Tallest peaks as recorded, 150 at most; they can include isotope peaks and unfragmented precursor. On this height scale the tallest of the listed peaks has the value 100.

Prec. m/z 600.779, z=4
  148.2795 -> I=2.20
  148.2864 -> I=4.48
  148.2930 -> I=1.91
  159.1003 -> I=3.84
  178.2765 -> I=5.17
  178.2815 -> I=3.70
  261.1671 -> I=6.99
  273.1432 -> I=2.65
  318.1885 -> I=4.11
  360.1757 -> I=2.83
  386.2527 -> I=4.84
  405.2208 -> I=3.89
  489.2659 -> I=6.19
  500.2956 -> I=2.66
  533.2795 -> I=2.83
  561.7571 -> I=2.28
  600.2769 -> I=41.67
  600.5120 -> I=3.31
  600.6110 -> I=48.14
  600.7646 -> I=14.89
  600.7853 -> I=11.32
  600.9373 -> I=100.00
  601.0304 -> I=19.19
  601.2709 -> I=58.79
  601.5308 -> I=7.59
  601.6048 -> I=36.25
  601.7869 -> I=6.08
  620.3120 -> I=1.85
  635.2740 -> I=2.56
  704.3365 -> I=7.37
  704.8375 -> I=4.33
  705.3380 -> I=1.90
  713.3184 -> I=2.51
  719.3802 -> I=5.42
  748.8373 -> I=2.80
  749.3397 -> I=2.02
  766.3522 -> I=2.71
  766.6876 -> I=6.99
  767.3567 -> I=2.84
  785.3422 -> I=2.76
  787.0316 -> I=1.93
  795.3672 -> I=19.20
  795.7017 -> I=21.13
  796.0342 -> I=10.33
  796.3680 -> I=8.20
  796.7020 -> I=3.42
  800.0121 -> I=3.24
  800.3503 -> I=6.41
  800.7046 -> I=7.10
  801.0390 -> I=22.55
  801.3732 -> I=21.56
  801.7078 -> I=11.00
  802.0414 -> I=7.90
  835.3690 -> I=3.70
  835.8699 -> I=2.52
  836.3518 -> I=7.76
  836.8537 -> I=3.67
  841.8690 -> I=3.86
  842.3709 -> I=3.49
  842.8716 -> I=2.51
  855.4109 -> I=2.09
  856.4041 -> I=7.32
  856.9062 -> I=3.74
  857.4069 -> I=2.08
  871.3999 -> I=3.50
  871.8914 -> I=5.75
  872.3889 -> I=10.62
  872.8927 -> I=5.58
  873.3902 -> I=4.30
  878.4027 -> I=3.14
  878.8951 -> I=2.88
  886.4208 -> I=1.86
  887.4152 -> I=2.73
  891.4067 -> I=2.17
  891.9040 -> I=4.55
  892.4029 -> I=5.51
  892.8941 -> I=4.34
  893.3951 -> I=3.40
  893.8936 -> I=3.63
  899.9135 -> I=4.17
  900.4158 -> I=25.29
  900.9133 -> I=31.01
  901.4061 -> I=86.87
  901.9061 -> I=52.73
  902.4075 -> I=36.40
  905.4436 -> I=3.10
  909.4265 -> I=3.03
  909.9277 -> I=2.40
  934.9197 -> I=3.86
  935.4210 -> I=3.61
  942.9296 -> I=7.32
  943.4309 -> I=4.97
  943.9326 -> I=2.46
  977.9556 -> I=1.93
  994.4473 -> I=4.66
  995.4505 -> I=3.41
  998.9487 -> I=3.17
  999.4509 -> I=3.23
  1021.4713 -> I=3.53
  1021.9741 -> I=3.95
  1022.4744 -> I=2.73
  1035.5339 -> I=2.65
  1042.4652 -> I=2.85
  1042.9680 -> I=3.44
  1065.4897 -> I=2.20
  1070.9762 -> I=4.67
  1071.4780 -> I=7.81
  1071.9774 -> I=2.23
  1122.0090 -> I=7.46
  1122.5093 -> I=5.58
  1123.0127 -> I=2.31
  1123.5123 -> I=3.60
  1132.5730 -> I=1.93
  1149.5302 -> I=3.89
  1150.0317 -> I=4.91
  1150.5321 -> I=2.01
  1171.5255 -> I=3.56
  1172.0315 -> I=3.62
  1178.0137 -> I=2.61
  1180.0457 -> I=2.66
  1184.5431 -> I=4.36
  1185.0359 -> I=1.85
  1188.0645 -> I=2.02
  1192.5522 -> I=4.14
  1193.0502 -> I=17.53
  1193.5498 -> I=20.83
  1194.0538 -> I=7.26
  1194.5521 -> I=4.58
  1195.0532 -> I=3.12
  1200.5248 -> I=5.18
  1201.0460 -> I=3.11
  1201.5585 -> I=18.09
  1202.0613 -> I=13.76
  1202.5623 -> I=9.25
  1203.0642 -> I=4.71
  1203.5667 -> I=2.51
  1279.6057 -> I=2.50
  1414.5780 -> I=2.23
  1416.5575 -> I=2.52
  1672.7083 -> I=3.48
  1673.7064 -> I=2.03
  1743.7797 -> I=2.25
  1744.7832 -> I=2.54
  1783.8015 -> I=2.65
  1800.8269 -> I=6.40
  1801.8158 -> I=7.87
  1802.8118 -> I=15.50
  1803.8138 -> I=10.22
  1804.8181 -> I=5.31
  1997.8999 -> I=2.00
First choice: SRGSQSVEGAGVM[+15.9949]AGEPPSHSSGGR, high, 99%
PTMs: oxidation on M13; Theoretical neutral mass: 2399.0884 Da; Bonds covered: 17 of 24; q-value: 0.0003; Species: Mus musculus; Precursor neutral mass: 2399.087 Da; Order taken from the database: E8-G9, G11-V12, A14-G15, E16-S19
Explained peaks:
  159.1003 z1
  261.1671 c2
  273.1432 z3
  318.1885 c3
  360.1757 z4
  405.2208 c4
  533.2795 c5
  561.7571 z12^2
  620.3120 c6
  635.2740 z13^2
  704.3365 c15^2
  704.8375 c15^2 isotope
  705.3380 c15^2 2nd isotope
  713.3184 z15^2
  719.3802 c7
  748.8373 z16^2
  749.3397 z16^2 isotope
  766.3522 z24^3
  766.6876 z24^3 isotope
  800.7046 p^3
  841.8690 z18^2
  842.3709 z18^2 isotope
  842.8716 z18^2 2nd isotope
  891.4067 z19^2
  891.9040 z19^2 isotope
  892.4029 z19^2 2nd isotope
  905.4436 c9
  909.4265 c19^2
  909.9277 c19^2 isotope
  934.9197 z20^2
  935.4210 z20^2 isotope
  977.9556 c20^2
  994.4473 z10
  995.4505 z10+H
  998.9487 z21^2
  999.4509 z21^2 isotope
  1021.4713 c21^2
  1021.9741 c21^2 isotope
  1022.4744 c21^2 2nd isotope
  1042.4652 z22^2
  1042.9680 z22^2 isotope
  1070.9762 z23^2
  1071.4780 z23^2 isotope
  1071.9774 z23^2 2nd isotope
  1122.0090 c24^2
  1122.5093 c24^2 isotope
  1123.0127 c24^2 2nd isotope
  1123.5123 z12+H
  1132.5730 c12
  1279.6057 c13
  1997.8999 z21+H

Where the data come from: The sample originates from Mus musculus. Experimental condition: material: hippocampal synaptosomes; treatment: DSSO cross-linking. The protease used was trypsin. Mass spectrometer: LTQ Orbitrap. Fragmentation method: ETD.